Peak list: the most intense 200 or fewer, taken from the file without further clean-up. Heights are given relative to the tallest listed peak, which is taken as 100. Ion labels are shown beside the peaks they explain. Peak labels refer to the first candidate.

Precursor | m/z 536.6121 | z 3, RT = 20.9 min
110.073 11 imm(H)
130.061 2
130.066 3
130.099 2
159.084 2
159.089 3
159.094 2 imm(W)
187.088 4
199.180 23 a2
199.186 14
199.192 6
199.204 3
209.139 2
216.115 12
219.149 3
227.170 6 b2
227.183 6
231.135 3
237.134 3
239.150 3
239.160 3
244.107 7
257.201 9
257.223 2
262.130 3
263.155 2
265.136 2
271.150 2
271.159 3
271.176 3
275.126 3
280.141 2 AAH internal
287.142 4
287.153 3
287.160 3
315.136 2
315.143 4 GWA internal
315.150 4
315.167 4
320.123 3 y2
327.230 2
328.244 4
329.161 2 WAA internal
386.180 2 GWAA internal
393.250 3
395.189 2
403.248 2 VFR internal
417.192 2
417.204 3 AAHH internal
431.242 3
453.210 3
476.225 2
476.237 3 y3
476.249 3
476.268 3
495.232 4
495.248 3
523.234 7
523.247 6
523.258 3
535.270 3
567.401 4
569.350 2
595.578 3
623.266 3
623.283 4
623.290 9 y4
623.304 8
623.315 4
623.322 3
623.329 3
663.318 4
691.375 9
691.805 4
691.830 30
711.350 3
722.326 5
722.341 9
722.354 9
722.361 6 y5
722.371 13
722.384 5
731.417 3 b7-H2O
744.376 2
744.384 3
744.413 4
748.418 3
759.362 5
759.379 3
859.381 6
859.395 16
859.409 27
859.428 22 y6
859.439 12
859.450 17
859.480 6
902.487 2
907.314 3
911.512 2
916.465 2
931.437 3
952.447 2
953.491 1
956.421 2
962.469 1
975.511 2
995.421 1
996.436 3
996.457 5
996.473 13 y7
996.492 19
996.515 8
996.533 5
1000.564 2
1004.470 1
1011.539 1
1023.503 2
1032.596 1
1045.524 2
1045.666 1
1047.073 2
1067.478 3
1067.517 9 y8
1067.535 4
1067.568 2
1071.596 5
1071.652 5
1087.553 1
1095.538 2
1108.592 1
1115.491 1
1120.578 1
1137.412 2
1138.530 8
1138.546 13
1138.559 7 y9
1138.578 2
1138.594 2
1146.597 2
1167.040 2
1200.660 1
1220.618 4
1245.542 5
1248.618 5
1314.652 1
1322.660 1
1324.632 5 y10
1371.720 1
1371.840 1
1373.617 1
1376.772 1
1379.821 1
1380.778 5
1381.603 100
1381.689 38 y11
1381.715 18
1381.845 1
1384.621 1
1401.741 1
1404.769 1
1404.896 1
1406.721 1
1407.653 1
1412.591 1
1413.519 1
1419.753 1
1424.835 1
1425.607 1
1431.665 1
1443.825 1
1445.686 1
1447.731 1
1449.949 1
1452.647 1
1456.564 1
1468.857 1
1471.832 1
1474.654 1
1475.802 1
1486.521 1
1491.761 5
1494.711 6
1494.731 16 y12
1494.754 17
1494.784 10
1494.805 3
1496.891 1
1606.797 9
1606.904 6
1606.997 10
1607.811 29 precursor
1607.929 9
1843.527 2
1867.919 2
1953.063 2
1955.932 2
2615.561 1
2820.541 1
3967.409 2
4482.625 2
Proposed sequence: IIGWAAHHVFRWD, confident, 99%
PTMs: none; Molecular formula: C78H106N22O16; Error: -0.8 ppm; Share of listed intensity explained: 22%; Bonds covered: 11 of 12; Protein match: Ceramide glucosyltransferase (UGCG, Q16739); Organism: Homo sapiens; Precursor neutral mass: 1606.814 Da; Residues the ladder does not order: W12-D13

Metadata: The specimen is from Homo sapiens. Sample details: run type: fraction series; strain: IHW09072; material: HLA-homozygous B lymphoblastoid cells; medium: RPMI with 15% fetal bovine serum and sodium pyruvate; extract: HLA-DQ-bound peptides (SPVL3 antibody affinity eluate); fraction: RP-HPLC fraction 24. The samples were not digested with a protease. The measurements were made on TripleTOF 5600.